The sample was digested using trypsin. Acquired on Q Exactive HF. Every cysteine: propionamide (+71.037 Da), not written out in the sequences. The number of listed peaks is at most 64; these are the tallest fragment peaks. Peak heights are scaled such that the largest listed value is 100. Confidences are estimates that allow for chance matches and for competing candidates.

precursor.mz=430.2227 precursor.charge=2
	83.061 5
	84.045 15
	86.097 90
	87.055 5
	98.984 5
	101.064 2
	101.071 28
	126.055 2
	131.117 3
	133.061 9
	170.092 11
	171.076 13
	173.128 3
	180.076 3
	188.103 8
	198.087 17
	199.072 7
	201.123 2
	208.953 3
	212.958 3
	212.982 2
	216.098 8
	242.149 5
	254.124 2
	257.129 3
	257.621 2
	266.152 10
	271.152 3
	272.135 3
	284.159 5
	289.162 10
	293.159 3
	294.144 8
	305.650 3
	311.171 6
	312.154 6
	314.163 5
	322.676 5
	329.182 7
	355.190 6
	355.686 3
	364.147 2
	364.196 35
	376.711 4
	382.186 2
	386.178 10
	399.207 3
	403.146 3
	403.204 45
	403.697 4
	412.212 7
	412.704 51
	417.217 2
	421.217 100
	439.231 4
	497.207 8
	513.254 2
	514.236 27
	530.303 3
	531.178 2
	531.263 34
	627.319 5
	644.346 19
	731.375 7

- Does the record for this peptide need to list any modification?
  No, none to report.

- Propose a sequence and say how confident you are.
  QSLQNRN (prob. 0.99)

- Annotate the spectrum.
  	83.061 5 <?>
	84.045 15 <imm. Q-NH3>
	86.097 90 <imm. L/I>
	87.055 5 <imm. N>
	98.984 5 <?>
	101.064 2 <?>
	101.071 28 <a(1)>
	126.055 2 <?>
	131.117 3 <?>
	133.061 9 <y(1)>
	170.092 11 <?>
	171.076 13 <?>
	173.128 3 <internal SL-CO>
	180.076 3 <?>
	188.103 8 <a(2)>
	198.087 17 <b(2)-H2O>
	199.072 7 <b(2)-NH3>
	201.123 2 <internal SL>
	208.953 3 <?>
	212.958 3 <?>
	212.982 2 <?>
	216.098 8 <b(2)>
	242.149 5 <internal LQ>
	254.124 2 <?>
	257.129 3 <?>
	257.621 2 <y(4)-NH3^2>
	266.152 10 <?>
	271.152 3 <y(2)-H2O>
	272.135 3 <y(2)-NH3>
	284.159 5 <?>
	289.162 10 <y(2)>
	293.159 3 <?>
	294.144 8 <?>
	305.650 3 <?>
	311.171 6 <b(3)-H2O>
	312.154 6 <b(3)-NH3>
	314.163 5 <y(5)-NH3^2>
	322.676 5 <y(5)^2>
	329.182 7 <b(3)>
	355.190 6 <b(6)-H2O^2>
	355.686 3 <b(6)-NH3^2>
	364.147 2 <?>
	364.196 35 <b(6)^2>
	376.711 4 <?>
	382.186 2 <?>
	386.178 10 <y(3)-NH3>
	399.207 3 <internal QNR>
	403.146 3 <?>
	403.204 45 <y(3)>
	403.697 4 <?>
	412.212 7 <?>
	412.704 51 <?>
	417.217 2 <?>
	421.217 100 <parent-H2O^2>
	439.231 4 <b(4)-H2O>
	497.207 8 <?>
	513.254 2 <y(4)-H2O>
	514.236 27 <y(4)-NH3>
	530.303 3 <?>
	531.178 2 <?>
	531.263 34 <y(4)>
	627.319 5 <y(5)-NH3>
	644.346 19 <y(5)>
	731.375 7 <y(6)>

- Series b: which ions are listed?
  b2, b3 and b6.

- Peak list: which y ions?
  y1, y2, y3, y4, y5 and y6.

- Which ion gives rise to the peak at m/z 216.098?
  The peak at m/z 216.098 is b(2): the first 2 residues (QS), charge 1+.